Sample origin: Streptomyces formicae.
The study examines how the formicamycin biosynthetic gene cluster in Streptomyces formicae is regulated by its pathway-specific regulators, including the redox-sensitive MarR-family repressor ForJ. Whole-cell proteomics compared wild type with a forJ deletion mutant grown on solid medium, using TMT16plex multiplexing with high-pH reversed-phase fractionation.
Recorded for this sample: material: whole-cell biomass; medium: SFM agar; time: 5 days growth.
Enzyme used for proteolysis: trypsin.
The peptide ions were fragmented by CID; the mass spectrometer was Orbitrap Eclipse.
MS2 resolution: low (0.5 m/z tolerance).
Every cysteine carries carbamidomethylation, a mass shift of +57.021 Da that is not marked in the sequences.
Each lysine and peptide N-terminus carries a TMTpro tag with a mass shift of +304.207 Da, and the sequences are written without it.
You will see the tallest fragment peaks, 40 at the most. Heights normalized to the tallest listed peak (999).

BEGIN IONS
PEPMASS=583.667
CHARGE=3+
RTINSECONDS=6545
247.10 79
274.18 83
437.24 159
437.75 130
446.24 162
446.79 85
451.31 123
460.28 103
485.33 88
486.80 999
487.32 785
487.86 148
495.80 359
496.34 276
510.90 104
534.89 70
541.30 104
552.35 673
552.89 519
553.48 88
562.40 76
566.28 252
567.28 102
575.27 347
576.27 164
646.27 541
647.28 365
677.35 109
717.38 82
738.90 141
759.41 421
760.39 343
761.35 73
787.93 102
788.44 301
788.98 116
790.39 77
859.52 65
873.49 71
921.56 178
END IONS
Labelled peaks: 274.18 [y2]; 460.28 [y3]; 575.27 [y4]; 646.27 [y5]; 759.41 [y6]; 677.35 [b4]; 790.39 [b5]; 446.24 [b6++]; 495.80 [b7++]; 552.35 [b8++]; 738.90 [b11++]; 788.44 [b12++]; 873.49 [b6-H2O]; 437.24 [b6-H2O++]; 486.80 [b7-H2O++]; 576.27 [y4 iso1]
Best hit: GTDVLTVLADWVR
Assignment confidence: 0.90
Could also be: n/a
Modified residues: only the fixed ones; Chemical formula: C73[13C]7H130N18[15N]2O23; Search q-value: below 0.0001; Protein match: Transcription antitermination protein NusB (nusB, A0A291Q3I6); Residues: 22-34; Taxon: Streptomyces formicae; Neutral mass: 1747.979 Da